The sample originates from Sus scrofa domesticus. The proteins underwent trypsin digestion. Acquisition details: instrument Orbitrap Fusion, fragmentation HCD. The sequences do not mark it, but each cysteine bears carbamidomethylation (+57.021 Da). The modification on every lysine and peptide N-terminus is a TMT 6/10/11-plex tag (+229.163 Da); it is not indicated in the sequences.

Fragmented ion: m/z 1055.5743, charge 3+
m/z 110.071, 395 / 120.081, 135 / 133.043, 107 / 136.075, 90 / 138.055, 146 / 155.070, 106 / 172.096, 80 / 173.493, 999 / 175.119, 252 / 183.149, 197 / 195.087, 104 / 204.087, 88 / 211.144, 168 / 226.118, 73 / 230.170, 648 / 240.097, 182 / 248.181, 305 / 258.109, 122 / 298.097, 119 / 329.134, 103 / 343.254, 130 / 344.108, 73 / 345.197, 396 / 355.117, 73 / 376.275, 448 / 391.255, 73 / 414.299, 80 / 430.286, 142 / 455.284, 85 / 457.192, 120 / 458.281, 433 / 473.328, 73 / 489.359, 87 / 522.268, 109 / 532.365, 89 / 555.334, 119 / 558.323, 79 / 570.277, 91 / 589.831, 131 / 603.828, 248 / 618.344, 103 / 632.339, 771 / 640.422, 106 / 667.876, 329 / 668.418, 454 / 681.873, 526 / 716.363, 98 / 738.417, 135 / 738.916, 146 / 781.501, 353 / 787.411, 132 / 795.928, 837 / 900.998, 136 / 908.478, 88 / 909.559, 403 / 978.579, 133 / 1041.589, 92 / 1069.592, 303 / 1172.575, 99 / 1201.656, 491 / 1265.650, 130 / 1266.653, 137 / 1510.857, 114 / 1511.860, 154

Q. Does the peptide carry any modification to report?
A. Yes, modified as follows: oxidation on M18.

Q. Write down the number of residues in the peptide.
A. Residue count: 26.

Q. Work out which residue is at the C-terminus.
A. Arginine [R].

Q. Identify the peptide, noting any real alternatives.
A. DIPILQCHGVLDPLVPLM[+15.9949]FGSLTVER
Assignment confidence: confident
Other candidates: none

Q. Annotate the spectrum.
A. 175.119 [y1] | 908.478 [y8] | 1265.650 [y11] | 345.197 [b1] | 458.281 [b2] | 555.334 [b3] | 668.418 [b4] | 781.501 [b5] | 909.559 [b6] | 1069.592 [b7] | 603.828 [b8^2] | 632.339 [b9^2] | 681.873 [b10^2] | 738.417 [b11^2] | 795.928 [b12^2] | 900.998 [b14^2] | 1201.656 [y11-CH4SO] | 1510.857 [y14-CH4SO] | 787.411 [b12-NH3^2] | 430.286 [a2] | 640.422 [a4] | 1041.589 [a7] | 183.149 [internal-IP-CO] | 195.087 [internal-HG] | 211.144 [internal-IP] | 298.097 [internal-CH] | 355.117 [internal-CHG] | 110.071 [imm(H)] | 120.081 [imm(F)] | 133.043 [imm(C(cam))] | 230.170 [cleaved tag] | 738.916 [b11^2 M+1] | 1266.653 [y11 M+1] | 1511.860 [y14-CH4SO M+1]

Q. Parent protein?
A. Acyl-protein thioesterase 1 (LYPLA1, A0A0B8RTH9), residues 163 to 188.

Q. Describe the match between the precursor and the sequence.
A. With a calculated m/z of 1055.5732, the error comes to +1.1 ppm.

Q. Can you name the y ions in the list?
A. y1, y8 and y11.

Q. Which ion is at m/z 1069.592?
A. mz=1069.592; ion=b7; description=the first 7 residues (DIPILQC), charge 1+